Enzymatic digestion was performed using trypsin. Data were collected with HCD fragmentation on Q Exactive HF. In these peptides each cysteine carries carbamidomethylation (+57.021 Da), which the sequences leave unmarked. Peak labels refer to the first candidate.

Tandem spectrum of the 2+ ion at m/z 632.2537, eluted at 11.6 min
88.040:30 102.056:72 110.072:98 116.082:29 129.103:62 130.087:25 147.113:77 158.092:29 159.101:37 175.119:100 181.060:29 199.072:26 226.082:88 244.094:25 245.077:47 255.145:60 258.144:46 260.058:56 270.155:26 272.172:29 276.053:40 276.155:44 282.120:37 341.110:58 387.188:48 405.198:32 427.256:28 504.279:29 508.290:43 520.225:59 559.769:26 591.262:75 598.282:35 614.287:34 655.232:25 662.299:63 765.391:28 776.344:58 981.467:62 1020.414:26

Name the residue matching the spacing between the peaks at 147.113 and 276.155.
The distance between the peaks is 129.042, which fits the residue mass of glutamate (E), 129.043.

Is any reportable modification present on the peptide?
No, nothing to report.

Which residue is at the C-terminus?
Residue: lysine (K).

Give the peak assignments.
88.04: immonium D; 102.06: a1; 129.10: y1-H2O; 130.09: y1-NH3; 147.11: y1; 226.08: b2-H2O; 244.09: b2; 245.08: int(DE); 258.14: y2-H2O; 276.16: y2; 341.11: b3-H2O; 387.19: y3-H2O; 405.20: y3; 520.23: y4; 591.26: y5; 655.23: b6-H2O; 662.30: y6; 776.34: y7; 1020.41: y9

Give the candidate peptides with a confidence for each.
ENDENAADEEK
Confidence: 99%

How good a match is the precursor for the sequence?
The calculated value is m/z 632.2522, and the resulting error is +2.4 ppm.